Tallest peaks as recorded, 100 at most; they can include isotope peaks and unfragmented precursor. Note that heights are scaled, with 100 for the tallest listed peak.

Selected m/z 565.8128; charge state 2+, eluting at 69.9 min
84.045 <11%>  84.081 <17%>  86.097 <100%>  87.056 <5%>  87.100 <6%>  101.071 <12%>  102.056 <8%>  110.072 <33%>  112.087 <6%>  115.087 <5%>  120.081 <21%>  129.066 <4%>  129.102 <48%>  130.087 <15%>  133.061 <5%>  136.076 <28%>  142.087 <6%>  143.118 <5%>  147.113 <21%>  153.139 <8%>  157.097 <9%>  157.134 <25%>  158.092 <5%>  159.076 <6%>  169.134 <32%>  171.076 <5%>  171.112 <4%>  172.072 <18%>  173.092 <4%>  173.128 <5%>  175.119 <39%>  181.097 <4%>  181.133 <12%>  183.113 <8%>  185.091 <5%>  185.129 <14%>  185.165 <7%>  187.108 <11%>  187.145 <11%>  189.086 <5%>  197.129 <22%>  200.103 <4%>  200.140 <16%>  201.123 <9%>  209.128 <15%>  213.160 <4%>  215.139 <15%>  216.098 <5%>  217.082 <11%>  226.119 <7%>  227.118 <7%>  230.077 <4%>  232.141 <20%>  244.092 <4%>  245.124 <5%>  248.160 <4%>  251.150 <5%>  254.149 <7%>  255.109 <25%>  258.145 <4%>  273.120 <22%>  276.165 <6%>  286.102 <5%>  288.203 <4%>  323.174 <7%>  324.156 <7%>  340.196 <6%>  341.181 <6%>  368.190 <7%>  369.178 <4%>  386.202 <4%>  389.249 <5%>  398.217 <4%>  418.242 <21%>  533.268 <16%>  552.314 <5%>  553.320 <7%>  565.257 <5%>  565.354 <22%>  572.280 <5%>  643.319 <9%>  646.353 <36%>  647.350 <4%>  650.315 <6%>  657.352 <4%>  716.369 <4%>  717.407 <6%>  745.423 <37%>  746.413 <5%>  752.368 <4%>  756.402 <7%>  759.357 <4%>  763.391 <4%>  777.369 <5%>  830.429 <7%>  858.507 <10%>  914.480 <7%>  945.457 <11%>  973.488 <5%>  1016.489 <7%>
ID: GNTLVIDATAR - 99%
Modifications: none | Calculated mass: 1129.6091 Da | Error: +1.7 ppm | Matched intensity: 32% | Backbone bonds with an ion: 7 of 10 | Organism: Caenorhabditis elegans | Precursor neutral mass: 1129.611 Da
Ions assigned: 175.119 [y(1) +R], 418.242 [y(4) +ATA], 533.268 [y(5) +D], 646.353 [y(6) +I], 745.423 [y(7) +V], 858.507 [y(8) +L], 172.072 [b(2) +GN], 273.120 [b(3) +T], 386.202 [b(4) +L], 158.092 [y(1)-NH3], 255.109 [b(3)-H2O], 368.190 [b(4)-H2O], 369.178 [b(4)-NH3], 245.124 [a(3)], 86.097 [immonium L/I], 87.056 [immonium N], 112.087 [immonium R-NH3], 87.100 [immonium L/I 13C]

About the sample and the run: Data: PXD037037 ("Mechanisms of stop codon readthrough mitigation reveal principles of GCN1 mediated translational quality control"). The study covers Caenorhabditis elegans and Homo sapiens. The digestion used trypsin. MS2 spectra: HCD, acquired on Q Exactive HF.